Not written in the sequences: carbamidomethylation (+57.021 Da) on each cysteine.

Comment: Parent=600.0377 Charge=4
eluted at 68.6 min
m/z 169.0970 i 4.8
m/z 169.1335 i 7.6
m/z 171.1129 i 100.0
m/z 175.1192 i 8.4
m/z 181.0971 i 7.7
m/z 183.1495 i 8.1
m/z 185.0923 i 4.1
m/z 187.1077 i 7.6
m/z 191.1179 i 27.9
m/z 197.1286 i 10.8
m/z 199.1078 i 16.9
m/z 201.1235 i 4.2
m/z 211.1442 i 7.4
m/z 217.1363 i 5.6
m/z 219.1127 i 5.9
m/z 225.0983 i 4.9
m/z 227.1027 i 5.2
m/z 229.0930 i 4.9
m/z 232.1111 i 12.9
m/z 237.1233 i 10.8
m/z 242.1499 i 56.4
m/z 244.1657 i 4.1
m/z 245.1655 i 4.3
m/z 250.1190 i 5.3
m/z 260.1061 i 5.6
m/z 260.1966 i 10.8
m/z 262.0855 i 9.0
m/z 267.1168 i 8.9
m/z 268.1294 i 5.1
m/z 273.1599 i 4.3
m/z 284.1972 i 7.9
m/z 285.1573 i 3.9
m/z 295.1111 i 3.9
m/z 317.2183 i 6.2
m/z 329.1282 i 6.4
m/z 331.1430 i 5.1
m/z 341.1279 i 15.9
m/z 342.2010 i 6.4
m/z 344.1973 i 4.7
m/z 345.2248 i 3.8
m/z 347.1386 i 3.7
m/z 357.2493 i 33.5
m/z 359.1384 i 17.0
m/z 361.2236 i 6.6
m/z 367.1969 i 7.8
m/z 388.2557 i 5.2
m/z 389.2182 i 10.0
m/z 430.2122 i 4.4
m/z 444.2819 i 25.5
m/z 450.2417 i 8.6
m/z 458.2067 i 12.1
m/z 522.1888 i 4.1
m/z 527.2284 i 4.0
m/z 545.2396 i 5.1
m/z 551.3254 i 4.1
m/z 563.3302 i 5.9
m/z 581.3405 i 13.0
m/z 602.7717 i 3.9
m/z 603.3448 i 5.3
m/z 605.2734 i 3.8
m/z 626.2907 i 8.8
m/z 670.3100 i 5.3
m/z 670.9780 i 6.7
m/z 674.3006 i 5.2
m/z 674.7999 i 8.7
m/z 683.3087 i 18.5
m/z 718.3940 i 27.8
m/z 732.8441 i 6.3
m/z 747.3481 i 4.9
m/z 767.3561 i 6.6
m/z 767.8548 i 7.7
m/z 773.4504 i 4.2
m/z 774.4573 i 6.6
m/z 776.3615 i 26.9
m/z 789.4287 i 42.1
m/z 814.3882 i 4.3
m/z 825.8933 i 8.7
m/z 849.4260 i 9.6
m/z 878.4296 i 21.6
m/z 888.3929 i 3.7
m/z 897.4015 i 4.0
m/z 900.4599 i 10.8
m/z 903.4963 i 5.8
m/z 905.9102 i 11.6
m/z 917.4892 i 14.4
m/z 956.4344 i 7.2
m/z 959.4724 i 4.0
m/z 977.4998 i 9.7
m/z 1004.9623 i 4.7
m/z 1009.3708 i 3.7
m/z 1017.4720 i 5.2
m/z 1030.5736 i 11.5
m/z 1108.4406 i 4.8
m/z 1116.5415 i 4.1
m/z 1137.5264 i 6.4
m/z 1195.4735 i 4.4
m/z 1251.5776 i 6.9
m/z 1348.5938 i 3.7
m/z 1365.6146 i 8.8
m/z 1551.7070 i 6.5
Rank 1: GIAFPTCVSVNNCVCHHSPLK (confidence 99%)
PTMs: only the fixed ones | Molecular formula: C102H161N31O30S3 | Error: +1.2 ppm | Explained intensity: 68% | Precursor neutral mass: 2396.122 Da
Explained peaks:
169.0970 → int. VS-H2O
171.1129 → b2
181.0971 → int. PT-H2O
183.1495 → int. PL-CO
185.0923 → int. SP
187.1077 → int. VS
191.1179 → int. AF-CO
199.1078 → int. PT
211.1442 → int. PL
219.1127 → int. AF
225.0983 → int. HS
229.0930 → int. NN
232.1111 → int. CV-CO
242.1499 → b3
260.1061 → int. CV
260.1966 → y2
262.0855 → int. TC
329.1282 → int. CVS-H2O
341.1279 → int. PTC-H2O
347.1386 → int. CVS
357.2493 → y3
359.1384 → int. PTC
361.2236 → a4
389.2182 → b4
444.2819 → y4
458.2067 → int. PTCV
522.1888 → int. CHHS
545.2396 → int. PTCVS
563.3302 → y5-H2O
581.3405 → y5
626.2907 → y10²⁺
670.3100 → y17³⁺
674.3006 → y11-H2O²⁺
674.7999 → y11-NH3²⁺
683.3087 → y11²⁺
718.3940 → y6
732.8441 → y12²⁺
747.3481 → b7
767.3561 → y13-H2O²⁺
767.8548 → y13-NH3²⁺
776.3615 → y13²⁺
825.8933 → y14²⁺
878.4296 → y7
897.4015 → y15-NH3²⁺
905.9102 → y15²⁺
956.4344 → y16²⁺
977.4998 → y8
1004.9623 → y17²⁺
1137.5264 → y9
1251.5776 → y10
1348.5938 → y11-NH3
1365.6146 → y11
1551.7070 → y13
Probable second peptide in the scan: AVLQAAQMAGLK/2 at m/z 600.84, with b3 284.1972, y3 317.2183, y4 388.2557, y8 789.4287, y9 917.4892, y10 1030.5736

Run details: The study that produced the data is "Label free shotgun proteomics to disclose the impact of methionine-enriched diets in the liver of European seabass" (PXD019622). Sample origin: Dicentrarchus labrax. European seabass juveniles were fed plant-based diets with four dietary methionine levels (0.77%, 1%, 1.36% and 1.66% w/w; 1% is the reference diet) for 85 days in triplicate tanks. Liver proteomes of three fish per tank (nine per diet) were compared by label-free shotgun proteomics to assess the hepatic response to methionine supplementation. The sample: material: liver; time: 85 days of feeding. Protease: trypsin. Acquisition instrument: Q Exactive.